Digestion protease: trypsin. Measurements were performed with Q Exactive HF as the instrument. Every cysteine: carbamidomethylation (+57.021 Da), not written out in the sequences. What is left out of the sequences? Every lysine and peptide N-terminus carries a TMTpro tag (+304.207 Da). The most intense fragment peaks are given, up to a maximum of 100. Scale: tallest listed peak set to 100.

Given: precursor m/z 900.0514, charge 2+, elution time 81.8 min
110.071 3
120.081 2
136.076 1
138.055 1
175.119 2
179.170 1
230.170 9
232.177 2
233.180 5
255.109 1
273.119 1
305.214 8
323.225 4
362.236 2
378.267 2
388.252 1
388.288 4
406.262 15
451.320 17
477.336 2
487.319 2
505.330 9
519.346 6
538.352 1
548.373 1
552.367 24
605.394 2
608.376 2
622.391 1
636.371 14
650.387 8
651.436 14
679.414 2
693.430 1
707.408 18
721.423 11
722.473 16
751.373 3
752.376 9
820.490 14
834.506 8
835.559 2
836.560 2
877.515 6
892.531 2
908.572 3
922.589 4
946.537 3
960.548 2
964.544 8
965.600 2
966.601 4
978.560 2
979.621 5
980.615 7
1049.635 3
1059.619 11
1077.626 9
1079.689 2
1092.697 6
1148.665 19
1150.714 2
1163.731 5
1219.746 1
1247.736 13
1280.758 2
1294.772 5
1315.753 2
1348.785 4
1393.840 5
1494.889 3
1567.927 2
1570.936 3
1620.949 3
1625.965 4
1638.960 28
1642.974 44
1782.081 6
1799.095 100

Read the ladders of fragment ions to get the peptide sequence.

Precursor m/z 900.0514 at 2+ works out to 1798.088 Da neutral mass.

y series, C-terminal end first, starting from the mass of water plus a proton (19.018):
y1 451.320: +432.302 = K(+304.21)
y2 552.367: +101.047 = T
y3 651.436: +99.069 = V
y4 722.473: +71.037 = A
y5 835.559: +113.086 = L/I
y6 922.589: +87.030 = S
y8 1092.697: +170.108 = a gap that fits A + V, or G + L/I (order open)
y9 1163.731: +71.034 = A
y10 1294.772: +131.041 = M
y11 1393.840: +99.068 = V
From the last y ion to the whole peptide (MH+): 405.26 = T with the terminal +304.21

b ions, from the N-terminus, starting at a proton (1.007):
b1 406.262: +405.255 = T with the terminal +304.21
b2 505.330: +99.068 = V
b3 636.371: +131.041 = M
b4 707.408: +71.037 = A
b5 820.490: +113.082 = L/I
b6 877.515: +57.025 = G
b7 964.544: +87.029 = S
b8 1077.626: +113.082 = L/I
b9 1148.665: +71.039 = A
b10 1247.736: +99.071 = V
b11 1348.785: +101.049 = T
From the last b ion to the whole peptide (MH+ - H2O): 432.30 = K(+304.21)

Spectrum assigned to TVMALGSLAVTK (calc. 1798.088 Da). These steps cannot tell L from I.

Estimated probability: 99%
Fragment annotation:
whole tag: 305.214
a1: 378.267
b1: 406.262
y1: 451.320
a2: 477.336
b2-H2O: 487.319
b2: 505.330
y2: 552.367
a3: 608.376
b3: 636.371
y3: 651.436
a4: 679.414
b4: 707.408
y4: 722.473
b5: 820.490
y5: 835.559
b6: 877.515
y6: 922.589
b7-H2O: 946.537
b7: 964.544
a8: 1049.635
b8-H2O: 1059.619
b8: 1077.626
y8: 1092.697
b9: 1148.665
y9: 1163.731
a10: 1219.746
b10: 1247.736
y10: 1294.772
b11: 1348.785
y11: 1393.840
parent: 1799.095